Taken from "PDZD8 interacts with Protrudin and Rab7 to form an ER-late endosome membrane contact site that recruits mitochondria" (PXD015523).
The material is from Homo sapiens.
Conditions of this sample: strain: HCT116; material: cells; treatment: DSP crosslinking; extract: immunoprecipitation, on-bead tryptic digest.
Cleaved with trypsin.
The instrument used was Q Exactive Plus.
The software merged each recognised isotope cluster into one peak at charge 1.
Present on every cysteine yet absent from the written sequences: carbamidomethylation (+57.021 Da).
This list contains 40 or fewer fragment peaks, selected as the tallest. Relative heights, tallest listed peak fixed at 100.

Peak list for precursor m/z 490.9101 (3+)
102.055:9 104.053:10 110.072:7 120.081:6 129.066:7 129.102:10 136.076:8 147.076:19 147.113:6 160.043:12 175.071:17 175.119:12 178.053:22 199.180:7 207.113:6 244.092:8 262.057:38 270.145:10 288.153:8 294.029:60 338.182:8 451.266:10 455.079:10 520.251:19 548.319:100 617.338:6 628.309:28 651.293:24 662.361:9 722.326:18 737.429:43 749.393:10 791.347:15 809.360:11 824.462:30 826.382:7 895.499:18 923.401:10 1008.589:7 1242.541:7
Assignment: ARYEMASNPLYR, probability 99%
Modified residues: none; Intensity explained: 41%; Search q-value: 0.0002; Neutral mass: 1469.708 Da
Ion assignments: 102.055 = Imm-E | 104.053 = Imm-M | 136.076 = Imm-Y | 175.119 = y1 | 338.182 = y2 | 451.266 = y3 | 520.251 = b4 | 548.319 = y4 | 651.293 = b5 | 662.361 = y5 | 722.326 = b6 | 749.393 = y6 | 791.347 = b7-H2O | 809.360 = b7 | 923.401 = b8